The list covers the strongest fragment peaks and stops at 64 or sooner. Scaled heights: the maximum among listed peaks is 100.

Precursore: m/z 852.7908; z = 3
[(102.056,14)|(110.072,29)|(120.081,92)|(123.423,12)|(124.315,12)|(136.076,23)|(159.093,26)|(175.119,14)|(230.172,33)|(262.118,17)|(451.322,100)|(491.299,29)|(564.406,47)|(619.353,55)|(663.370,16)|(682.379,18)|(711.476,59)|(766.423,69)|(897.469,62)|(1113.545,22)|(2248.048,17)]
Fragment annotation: 451.322 y1 +K[TMTpro], 564.406 y2 +L, 711.476 y3 +F, 491.299 b1 +[TMTpro]-W, 619.353 b2 +Q, 766.423 b3 +F, 897.469 b4 +M, 1113.545 b6 +SE, 262.118 internal GFG, 102.056 Imm-E, 120.081 Imm-F, 159.093 Imm-W
Leading candidate: [TMTpro]-WQFMSEGSDVGFGIFLK[TMTpro], probability 0.99
Mods: a TMTpro tag on the N-terminus and a TMTpro tag on K17; Chemical formula: C108[13C]14H180N22[15N]4O31S; Theoretical neutral mass: 2555.3380 Da; Error: +4.9 ppm; Share of listed intensity explained: 77%; Bonds covered: 8 of 16; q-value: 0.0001; Protein: SEC14-like protein 2 (Sec14l2, Q99J08); Species: Mus musculus; Residues whose order the peaks leave open: S5-E6, G7-I14

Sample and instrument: This one is from Mus musculus. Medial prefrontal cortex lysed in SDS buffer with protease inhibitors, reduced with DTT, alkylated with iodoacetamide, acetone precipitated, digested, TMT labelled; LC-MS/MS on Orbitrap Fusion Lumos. Sample conditions: material: medial prefrontal cortex. The peptides result from digestion with trypsin. Spectra from Orbitrap Fusion Lumos.